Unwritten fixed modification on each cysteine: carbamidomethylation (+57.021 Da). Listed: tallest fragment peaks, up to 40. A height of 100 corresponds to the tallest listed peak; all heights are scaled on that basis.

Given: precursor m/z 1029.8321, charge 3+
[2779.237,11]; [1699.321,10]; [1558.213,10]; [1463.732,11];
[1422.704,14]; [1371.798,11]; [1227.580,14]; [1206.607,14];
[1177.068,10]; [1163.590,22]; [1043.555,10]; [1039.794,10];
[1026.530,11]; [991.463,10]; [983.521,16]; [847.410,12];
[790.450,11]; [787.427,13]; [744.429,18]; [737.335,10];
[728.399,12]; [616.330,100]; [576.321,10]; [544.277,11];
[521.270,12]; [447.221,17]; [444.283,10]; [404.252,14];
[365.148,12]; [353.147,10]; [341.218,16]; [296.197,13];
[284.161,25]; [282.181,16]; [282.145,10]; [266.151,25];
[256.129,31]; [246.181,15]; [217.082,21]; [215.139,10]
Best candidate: VTISCSASQGISNYLNWYQQK(+43.01)PDGTVK (uncertain, 40%) / another sequence or form (uncertain, 60%)
Peak identities: 246.181 -> y(2); 296.197 -> b(3)-H2O; 365.148 -> SNY internal; 404.252 -> y(4); 616.330 -> y(6); 787.427 -> y(7); 991.463 -> b(10); 1026.530 -> y(9)-NH3; 1043.555 -> y(9); 1206.607 -> y(10); 1227.580 -> b(21)-H2O 2+

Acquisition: Enzyme used for proteolysis: trypsin. MS2 spectra: HCD, acquired on Q Exactive HF.